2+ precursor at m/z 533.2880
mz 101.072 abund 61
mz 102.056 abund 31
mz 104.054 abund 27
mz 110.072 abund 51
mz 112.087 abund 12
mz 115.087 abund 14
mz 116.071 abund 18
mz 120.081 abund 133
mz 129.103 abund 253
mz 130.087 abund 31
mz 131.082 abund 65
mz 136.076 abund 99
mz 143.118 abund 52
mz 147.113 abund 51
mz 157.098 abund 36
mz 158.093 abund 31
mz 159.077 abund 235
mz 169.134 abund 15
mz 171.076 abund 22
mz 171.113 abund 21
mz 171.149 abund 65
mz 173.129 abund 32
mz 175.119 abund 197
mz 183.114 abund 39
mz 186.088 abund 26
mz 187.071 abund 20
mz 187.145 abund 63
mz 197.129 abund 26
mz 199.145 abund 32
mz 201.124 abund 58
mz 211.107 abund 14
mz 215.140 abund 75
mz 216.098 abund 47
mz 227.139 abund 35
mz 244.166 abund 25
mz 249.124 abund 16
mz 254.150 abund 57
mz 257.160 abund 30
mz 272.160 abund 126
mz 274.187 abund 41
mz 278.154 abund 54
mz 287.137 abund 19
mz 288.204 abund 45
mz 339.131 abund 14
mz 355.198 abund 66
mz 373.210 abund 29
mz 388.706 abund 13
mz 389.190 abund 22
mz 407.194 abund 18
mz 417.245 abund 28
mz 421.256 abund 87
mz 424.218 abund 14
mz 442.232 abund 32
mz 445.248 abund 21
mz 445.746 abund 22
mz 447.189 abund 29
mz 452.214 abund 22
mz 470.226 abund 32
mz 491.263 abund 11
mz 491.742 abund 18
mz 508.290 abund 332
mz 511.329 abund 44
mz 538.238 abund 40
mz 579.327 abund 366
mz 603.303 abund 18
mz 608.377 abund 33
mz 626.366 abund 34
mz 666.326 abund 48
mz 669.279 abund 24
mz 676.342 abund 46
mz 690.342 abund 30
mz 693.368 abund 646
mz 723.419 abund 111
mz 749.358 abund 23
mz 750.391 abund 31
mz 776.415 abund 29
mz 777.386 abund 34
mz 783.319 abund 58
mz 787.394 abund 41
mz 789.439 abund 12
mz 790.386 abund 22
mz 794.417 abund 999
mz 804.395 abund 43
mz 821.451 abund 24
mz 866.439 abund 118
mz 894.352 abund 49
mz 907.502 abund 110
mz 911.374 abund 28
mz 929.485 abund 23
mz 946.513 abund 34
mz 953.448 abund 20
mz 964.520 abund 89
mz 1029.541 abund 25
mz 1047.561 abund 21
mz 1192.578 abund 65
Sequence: TGLTNASFVR
Reliability: 99%
Mass error: -0.0 ppm
Share of listed intensity explained: 64%
Backbone bonds with an ion: 9 of 9
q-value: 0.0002
Protein match: Flagellar attachment zone protein 1 conserved domain-containing protein (1F7.250, Q586D0)
Position in protein: 58-67
Species: Trypanosoma brucei
Precursor neutral mass: 1064.561 Da
Order not shown by the fragments: none
Peak identities:
175.119 → y1
274.187 → y2
421.256 → y3
508.290 → y4
579.327 → y5
693.368 → y6
794.417 → y7
907.502 → y8
964.520 → y9
159.077 → b2
272.160 → b3
373.210 → b4
158.093 → y1-17
257.160 → y2-17
491.263 → y4-17
676.342 → y6-17
777.386 → y7-17
388.706 → y7-18^2
445.248 → y8-18^2
946.513 → y9-18
254.150 → b3-18
355.198 → b4-18
470.226 → b5-17
131.082 → a2
244.166 → a3
143.118 → internal GL-28
171.113 → internal GL
186.088 → internal NA
187.145 → internal LT-28
197.129 → internal LT-18
215.140 → internal LT
216.098 → internal TN
287.137 → internal TNA
112.087 → imm. R-17
120.081 → imm. F
445.746 → y8-18^2+i

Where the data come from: In terms of species, the sample is from Trypanosoma brucei. Sample conditions: material: cells; time: bloodstream form. Digested with trypsin. Source instrument: Q Exactive. Where isotope peaks gave a fragment's charge, it was converted to its singly charged m/z.